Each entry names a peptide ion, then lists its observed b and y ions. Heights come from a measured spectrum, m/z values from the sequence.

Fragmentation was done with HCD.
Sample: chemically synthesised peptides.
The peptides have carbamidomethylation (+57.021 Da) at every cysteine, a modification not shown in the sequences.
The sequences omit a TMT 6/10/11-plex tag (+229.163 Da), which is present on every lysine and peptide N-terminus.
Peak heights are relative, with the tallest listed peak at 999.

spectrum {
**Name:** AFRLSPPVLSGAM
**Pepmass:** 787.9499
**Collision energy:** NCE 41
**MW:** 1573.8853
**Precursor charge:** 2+
m/z|Height|assignment
150.06|609|y1
221.10|230|y2
301.21|70|b1
451.28|170|b6(2+)
499.80|999|b7(2+)
549.34|759|b8(2+)
604.38|150|b3
605.88|470|b9(2+)
649.40|330|b10(2+)
677.91|290|b11(2+)
717.46|60|b4
771.41|190|y8
804.49|130|b5
1097.67|230|b8
}

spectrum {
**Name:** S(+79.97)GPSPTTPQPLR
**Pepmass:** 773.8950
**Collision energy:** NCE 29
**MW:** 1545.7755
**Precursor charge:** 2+
m/z|Height|assignment
175.12|679|y1
356.21|230|y6(2+)
385.26|380|y3
397.17|999|b1
454.19|110|b2
610.37|659|y5
638.27|110|b4
711.41|260|y6
909.52|450|y8
996.55|80|y9
1093.60|290|y10
1150.62|569|y11
1162.53|140|b9
1372.67|110|b11
}

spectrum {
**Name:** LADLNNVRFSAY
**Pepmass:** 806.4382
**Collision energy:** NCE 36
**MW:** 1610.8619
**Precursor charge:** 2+
m/z|Height|assignment
182.08|90|y1
253.12|60|y2
340.15|10|y3
343.25|390|b1
414.29|180|b2
487.22|10|y4
529.32|999|b3
563.33|260|b8(2+)
636.87|30|b9(2+)
642.40|230|b4
643.32|90|y5
680.38|90|b10(2+)
715.90|110|b11(2+)
742.39|100|y6
756.45|380|b5
856.43|80|y7
870.49|500|b6
969.56|170|b7
970.47|120|y8
1083.56|889|y9
1198.59|190|y10
1269.62|390|y11
}